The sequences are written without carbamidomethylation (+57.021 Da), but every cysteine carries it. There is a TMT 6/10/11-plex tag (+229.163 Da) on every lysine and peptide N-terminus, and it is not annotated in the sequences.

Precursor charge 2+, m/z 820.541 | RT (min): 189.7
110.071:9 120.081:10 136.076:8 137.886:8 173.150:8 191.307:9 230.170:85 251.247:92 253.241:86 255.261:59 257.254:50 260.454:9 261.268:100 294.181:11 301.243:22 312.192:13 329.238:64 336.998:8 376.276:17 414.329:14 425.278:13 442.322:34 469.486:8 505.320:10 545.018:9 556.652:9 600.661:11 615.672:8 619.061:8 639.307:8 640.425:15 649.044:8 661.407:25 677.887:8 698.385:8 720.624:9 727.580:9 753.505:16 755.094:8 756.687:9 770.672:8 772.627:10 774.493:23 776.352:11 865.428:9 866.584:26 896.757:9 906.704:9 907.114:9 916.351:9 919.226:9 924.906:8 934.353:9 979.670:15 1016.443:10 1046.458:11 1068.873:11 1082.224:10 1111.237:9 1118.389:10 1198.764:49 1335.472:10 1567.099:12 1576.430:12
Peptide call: VLPTLILGVEK 0.99
Chemical formula: C72[13C]8H140N14[15N]2O19
Calculated monoisotopic mass: 1639.0690 Da
Residues whose order the peaks leave open: P3-T4, G8-V9
Fragment ions:
- cleaved tag, 230.170
- int. LPT-H2O, 294.181
- a(1), 301.243
- int. LPT, 312.192
- b(1), 329.238
- y(1), 376.276
- a(2), 414.329
- int. LPTL, 425.278
- b(2), 442.322
- y(2), 505.320
- b(4), 640.425
- y(4), 661.407
- b(5), 753.505
- y(5), 774.493
- b(6), 866.584
- b(7), 979.670
- y(9), 1198.764

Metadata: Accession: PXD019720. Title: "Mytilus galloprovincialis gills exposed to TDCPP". Derived from Mytilus galloprovincialis. Experimental condition: run type: fraction series; material: gills; mixed conditions: control, solvent control (acetone) and TDCPP 10 µg/L at 7 and 28 days; extract: high pH reversed-phase peptide fraction; fraction: fraction 8. Protease: trypsin. Acquisition was done on LTQ Orbitrap Elite.